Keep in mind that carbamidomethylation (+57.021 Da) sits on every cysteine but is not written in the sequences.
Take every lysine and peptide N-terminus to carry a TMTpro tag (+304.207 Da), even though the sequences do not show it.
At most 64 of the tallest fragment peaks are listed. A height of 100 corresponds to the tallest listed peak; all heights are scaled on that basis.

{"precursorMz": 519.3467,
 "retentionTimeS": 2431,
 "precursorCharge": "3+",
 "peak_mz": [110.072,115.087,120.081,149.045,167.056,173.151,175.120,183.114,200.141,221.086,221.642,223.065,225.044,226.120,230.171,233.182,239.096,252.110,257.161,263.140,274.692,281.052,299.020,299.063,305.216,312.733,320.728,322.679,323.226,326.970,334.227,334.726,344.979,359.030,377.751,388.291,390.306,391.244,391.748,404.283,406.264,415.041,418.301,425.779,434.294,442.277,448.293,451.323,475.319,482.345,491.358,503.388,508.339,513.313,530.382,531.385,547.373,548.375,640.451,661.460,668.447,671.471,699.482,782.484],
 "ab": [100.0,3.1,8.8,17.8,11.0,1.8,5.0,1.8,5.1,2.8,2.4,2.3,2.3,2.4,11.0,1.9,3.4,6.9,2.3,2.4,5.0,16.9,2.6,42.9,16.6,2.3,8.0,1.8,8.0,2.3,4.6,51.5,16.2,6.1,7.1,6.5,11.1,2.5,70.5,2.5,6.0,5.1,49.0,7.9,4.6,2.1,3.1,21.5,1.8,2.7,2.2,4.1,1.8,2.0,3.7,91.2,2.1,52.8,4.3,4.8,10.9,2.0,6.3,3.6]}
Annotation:
- 451.32: y1 +K
- 548.38: y2 +P
- 274.69: y2^2
- 661.46: y3 +L
- 418.30: b1 +L
- 531.39: b2 +L
- 668.45: b3 +H
- 334.73: b3^2
- 782.48: b4 +N
- 391.75: b4^2
- 448.29: b5^2 +I
- 434.29: y1-NH3
- 390.31: a1
- 503.39: a2
- 640.45: a3
- 252.11: HN internal
- 110.07: imm. H
- 305.22: cleaved tag
Proposed sequence: LLHNILPK (prob. 99%)
Mods: only the fixed ones | Calculated monoisotopic mass: 1555.0107 Da | Matched intensity: 66% | Backbone bonds with an ion: 7 of 7 | Order not fixed by the main ion series: none

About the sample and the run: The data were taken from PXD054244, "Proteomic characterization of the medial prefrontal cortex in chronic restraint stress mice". Source organism: Mus musculus. Sample conditions: material: medial prefrontal cortex. The protein sample was treated with trypsin for digestion. Spectra were acquired on Orbitrap Fusion Lumos.